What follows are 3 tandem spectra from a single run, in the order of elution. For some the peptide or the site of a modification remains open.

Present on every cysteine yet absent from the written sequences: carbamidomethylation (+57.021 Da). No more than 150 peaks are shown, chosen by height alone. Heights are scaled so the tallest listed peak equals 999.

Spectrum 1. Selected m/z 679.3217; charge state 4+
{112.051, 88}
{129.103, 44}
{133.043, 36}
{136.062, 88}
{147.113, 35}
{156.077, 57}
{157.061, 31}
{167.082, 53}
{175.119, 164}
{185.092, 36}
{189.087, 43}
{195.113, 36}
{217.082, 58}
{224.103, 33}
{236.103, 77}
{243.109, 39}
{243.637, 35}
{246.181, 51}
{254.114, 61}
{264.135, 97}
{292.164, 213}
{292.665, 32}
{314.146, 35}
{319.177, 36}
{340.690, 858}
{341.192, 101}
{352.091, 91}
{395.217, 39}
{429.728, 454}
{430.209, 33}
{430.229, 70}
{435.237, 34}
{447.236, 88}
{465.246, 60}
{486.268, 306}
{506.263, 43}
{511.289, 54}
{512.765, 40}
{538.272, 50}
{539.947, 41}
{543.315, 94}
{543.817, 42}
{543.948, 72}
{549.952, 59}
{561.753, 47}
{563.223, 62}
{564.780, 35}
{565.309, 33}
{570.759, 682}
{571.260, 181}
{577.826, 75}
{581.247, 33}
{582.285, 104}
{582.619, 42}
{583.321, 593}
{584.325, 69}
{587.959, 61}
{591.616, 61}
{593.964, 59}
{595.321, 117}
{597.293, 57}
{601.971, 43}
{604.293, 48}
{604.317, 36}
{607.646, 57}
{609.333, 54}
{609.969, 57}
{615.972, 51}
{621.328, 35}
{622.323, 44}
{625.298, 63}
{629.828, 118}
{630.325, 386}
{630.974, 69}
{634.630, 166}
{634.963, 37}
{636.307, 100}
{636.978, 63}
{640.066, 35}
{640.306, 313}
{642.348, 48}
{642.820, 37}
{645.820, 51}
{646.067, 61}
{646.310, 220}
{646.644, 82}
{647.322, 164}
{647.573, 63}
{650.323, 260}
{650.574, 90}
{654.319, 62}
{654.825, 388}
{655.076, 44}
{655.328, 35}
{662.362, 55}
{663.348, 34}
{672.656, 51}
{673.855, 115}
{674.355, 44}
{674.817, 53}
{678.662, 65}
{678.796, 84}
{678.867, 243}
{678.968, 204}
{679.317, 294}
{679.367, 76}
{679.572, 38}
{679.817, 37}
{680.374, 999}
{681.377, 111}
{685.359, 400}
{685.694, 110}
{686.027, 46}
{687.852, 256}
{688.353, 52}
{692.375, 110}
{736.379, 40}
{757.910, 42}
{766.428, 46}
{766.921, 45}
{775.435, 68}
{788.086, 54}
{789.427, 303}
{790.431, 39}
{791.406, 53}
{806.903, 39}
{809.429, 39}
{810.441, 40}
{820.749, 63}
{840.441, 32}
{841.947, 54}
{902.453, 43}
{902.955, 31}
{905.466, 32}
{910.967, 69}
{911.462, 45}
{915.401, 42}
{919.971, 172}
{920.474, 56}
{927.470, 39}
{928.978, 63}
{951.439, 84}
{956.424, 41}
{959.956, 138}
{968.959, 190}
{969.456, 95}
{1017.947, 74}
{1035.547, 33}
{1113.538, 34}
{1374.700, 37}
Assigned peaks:
  175.119 y1 +R
  195.113 y3++ +VD
  486.268 y4 +P
  243.637 y4++
  583.321 y5 +P
  292.164 y5++
  340.690 y6++ +P
  685.359 y18+++
  820.749 y21+++ +PKT(+79.97)
  352.091 b3 +SS(+79.97)P
  1017.947 b17++
  565.309 y5-H2O
  662.362 y6-H2O
  663.348 y6-NH3
  791.406 y7-H2O
  951.439 y8-H2O
  157.061 b2-H3PO4
  254.114 b3-H3PO4
  563.223 b5-H3PO4
  968.959 b17-H3PO4++
  654.825 prec-H3PO4++++
  674.817 prec-H2O++++
  679.317 prec++++
  506.263 internal-PPPVD
  133.043 immonium C(cam)
  292.665 y5++ M+1
  341.192 y6++ M+1
  584.325 y5 M+1
  655.076 prec-H3PO4++++ M+1
  655.328 prec-H3PO4++++ M+2
  679.572 prec++++ M+1
  679.817 prec++++ M+2
  685.694 y18+++ M+1
  686.027 y18+++ M+2
  969.456 b17-H3PO4++ M+1
Shortlist:
1. SS(+79.97)PKT(+79.97)PPRRPVPVADCEPPPVDR	70%
2. S(+79.97)SPKT(+79.97)PPRRPVPVADCEPPPVDR	15%
Protein match: GRB2-associated-binding protein 1 (Gab1, Q9QYY0) | Location: 500-522 | Organism: Mus musculus

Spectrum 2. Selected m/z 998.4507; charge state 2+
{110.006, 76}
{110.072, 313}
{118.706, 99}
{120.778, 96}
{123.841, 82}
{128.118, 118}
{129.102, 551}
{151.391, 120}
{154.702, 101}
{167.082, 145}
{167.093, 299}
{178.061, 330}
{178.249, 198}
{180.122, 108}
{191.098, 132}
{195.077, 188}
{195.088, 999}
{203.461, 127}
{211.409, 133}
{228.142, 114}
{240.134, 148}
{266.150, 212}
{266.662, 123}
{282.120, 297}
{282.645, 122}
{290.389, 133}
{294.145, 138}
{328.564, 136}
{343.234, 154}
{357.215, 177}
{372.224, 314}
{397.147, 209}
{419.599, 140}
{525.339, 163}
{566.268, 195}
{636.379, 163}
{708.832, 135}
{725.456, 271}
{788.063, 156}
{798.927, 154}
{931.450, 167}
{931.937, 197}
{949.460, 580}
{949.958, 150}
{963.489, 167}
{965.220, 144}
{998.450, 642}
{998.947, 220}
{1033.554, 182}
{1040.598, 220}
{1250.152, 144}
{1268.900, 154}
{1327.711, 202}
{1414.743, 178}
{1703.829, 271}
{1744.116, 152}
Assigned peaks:
  343.234 y3 +PVK
  195.088 b2 +GH
  282.120 b3 +S
  397.147 b4 +D
  129.102 y1-H2O
  525.339 y5-H3PO4
  725.456 y7-H3PO4
  1040.598 y10-H3PO4
  1327.711 y13-H3PO4
  1414.743 y14-H3PO4
  1703.829 y17-H3PO4
  167.093 a2
  949.460 prec-H3PO4++
  998.450 prec++
  110.072 immonium H
  949.958 prec-H3PO4++ M+1
  998.947 prec++ M+1
Shortlist:
1. GHSDSSASESEVSLLS(+79.97)PVK	95%
Cleavages seen: 4 of 18 | Protein match: Serine/threonine-protein phosphatase 4 regulatory subunit 2 (Ppp4r2, Q0VGB7) | Location: 211-229 | Organism: Mus musculus

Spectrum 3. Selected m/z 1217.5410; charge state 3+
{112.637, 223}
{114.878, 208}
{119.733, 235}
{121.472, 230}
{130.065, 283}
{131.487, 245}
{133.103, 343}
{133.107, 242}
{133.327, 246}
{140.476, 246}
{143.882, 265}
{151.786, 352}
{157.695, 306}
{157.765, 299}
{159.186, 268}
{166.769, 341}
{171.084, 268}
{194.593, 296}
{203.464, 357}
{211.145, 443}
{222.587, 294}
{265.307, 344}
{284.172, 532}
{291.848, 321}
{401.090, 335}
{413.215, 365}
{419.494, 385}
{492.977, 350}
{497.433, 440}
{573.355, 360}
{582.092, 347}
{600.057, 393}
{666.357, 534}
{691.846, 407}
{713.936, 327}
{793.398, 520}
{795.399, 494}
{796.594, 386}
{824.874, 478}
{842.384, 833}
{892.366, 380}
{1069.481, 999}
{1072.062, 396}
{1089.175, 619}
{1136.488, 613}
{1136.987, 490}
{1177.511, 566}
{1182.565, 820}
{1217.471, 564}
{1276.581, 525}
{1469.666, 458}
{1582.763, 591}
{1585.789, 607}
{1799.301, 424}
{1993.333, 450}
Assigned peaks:
  284.172 y2 +HK
  413.215 y3 +E
  666.357 y6 +GPV
  795.399 y7 +E
  1469.666 b15
  1582.763 b16 +I
  842.384 y15-H3PO4++
Shortlist:
1. EASPPGGSSEESQLLISAEPIVVS(+79.97)S(+79.97)DEEGPVEHK	50%

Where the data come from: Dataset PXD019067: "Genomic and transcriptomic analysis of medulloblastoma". The sample under study is from Mus musculus. Recorded for this sample: material: cerebellar neural progenitor cells (primary culture); extract: phosphopeptides. Digestion of the proteins employed trypsin. The mass spectrometer was LTQ Orbitrap Elite.